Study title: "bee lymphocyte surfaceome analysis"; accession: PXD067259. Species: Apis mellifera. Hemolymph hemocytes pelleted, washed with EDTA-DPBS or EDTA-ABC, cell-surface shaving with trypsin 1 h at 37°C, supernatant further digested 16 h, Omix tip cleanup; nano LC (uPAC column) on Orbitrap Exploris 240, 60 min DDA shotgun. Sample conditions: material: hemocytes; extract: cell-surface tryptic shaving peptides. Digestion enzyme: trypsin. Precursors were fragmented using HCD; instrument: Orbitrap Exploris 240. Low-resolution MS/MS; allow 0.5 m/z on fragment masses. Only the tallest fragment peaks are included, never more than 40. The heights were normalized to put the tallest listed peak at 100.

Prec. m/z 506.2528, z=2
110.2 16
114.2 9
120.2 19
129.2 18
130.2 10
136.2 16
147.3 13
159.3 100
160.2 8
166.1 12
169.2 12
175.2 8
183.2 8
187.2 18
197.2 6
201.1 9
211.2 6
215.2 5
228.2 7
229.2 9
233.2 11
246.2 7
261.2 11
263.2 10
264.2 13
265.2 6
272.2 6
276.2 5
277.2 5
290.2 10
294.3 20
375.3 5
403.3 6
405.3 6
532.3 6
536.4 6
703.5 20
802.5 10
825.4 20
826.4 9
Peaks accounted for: 147.3 y1, 294.3 y2, 536.4 y4, 825.4 y7, 187.2 b2, 129.2 y1-H2O, 276.2 y2-H2O, 405.3 y3-H2O, 169.2 b2-H2O, 159.3 a2, 246.2 a3, 120.2 imm(F), 826.4 y7 iso1
Leading candidate: SVSSDLEFK
ID confidence: confident, 99%
Modifications: none
Elemental formula: C44H70N10O17
Precursor error: -1.0 ppm
Share of listed intensity explained: 51%
Source protein: Apolipophorins (LOC408961, A0A7M7SQ18)
Residues: 1277-1285